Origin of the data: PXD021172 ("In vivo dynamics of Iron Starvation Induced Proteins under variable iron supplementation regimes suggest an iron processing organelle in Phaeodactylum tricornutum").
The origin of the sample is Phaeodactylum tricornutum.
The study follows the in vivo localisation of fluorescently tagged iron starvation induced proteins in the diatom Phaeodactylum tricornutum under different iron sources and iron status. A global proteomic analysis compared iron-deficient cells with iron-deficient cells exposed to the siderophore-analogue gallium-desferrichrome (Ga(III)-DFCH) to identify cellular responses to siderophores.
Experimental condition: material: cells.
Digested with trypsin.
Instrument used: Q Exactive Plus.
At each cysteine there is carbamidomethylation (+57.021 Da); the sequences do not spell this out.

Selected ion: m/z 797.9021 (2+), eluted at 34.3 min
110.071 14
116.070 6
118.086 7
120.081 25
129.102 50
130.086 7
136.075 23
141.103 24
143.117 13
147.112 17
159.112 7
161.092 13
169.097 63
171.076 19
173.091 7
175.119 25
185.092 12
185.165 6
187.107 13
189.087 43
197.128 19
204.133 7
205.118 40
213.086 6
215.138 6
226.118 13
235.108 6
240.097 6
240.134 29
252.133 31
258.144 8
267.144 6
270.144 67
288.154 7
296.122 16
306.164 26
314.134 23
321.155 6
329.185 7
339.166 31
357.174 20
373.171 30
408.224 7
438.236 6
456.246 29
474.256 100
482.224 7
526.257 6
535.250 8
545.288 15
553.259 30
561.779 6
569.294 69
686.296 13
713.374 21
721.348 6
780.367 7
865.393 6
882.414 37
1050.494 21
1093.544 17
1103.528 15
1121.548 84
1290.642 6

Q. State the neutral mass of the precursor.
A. 1593.790 Da; that is (m/z − 1.00728) times 2.

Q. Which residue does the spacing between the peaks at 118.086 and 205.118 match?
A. Gap 87.032: serine (S), residue mass 87.032.

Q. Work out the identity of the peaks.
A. 118.086 y1, 141.103 int. PA-CO, 161.092 int. TS-CO, 169.097 int. PA, 171.076 int. TS-H2O, 173.091 int. AT, 185.092 int. PS, 187.107 y2-H2O, 189.087 int. TS, 197.128 int. PV, 205.118 y2, 213.086 int. DP, 240.134 b2-H2O, 252.133 int. PAT-H2O, 258.144 b2, 270.144 int. PAT, 288.154 y3-H2O, 296.122 int. PSE-H2O, 306.164 y3, 314.134 int. PSE, 357.174 int. PATS, 373.171 b3, 408.224 int. PAAPA, 456.246 y5-H2O, 474.256 y5, 482.224 int. PSEPA, 545.288 y6, 553.259 int. PSEPAA, 569.294 b5, 713.374 y8, 865.393 b8-NH3, 882.414 b8, 1050.494 b10, 1093.544 a11, 1103.528 b11-H2O, 1121.548 b11

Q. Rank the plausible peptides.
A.
1. KEDPVPSEPAAPATSV (0.99)

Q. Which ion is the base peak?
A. The annotation at m/z 474.256 is y5, which stands for the last 5 residues (PATSV), charge 1+.

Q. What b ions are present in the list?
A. b2, b3, b5, b8, b10 and b11.

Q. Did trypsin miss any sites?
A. The count is 1, after K1.